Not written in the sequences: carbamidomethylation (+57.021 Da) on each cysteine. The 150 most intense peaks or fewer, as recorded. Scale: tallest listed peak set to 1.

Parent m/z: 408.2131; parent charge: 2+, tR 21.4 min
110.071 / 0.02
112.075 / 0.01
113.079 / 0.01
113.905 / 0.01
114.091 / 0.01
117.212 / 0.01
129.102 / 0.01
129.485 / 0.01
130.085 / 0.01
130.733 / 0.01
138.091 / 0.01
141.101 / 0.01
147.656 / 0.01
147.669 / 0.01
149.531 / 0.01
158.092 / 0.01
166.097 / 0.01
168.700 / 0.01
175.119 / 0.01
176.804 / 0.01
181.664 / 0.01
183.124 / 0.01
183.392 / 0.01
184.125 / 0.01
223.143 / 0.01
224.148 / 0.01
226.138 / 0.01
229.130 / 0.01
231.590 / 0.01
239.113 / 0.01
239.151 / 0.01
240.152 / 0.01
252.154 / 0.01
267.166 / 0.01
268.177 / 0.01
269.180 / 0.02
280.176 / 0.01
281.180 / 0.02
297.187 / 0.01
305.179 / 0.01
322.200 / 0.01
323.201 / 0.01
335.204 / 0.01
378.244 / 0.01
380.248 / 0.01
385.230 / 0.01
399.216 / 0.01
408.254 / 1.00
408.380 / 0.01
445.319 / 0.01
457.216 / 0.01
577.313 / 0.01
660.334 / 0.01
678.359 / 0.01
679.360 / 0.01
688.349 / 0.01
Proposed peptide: HTMTVAR (confidence 90%)
PTMs: none | Formula: C33H58N12O10S | Calculated mass: 814.4120 Da | Precursor mass error: -0.4 ppm | Bonds covered: 3 of 6 | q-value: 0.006 | Source protein: Glycerol-3-phosphate dehydrogenase 2 (glpD2, P9WN79) | Protein's organism: Mycobacterium tuberculosis | Neutral mass: 814.412 Da
Identified fragments:
110.071,immonium H
158.092,y1-NH3
175.119,y1
229.130,y2-NH3
239.113,b2
577.313,y5
678.359,y6
679.360,y6 13C

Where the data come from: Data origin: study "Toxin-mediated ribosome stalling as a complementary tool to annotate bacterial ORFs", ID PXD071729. The biological source of the sample is Mycobacterium tuberculosis H37Rv. The protein sample was treated with trypsin for digestion. Tandem mass spectra were obtained on Orbitrap Eclipse.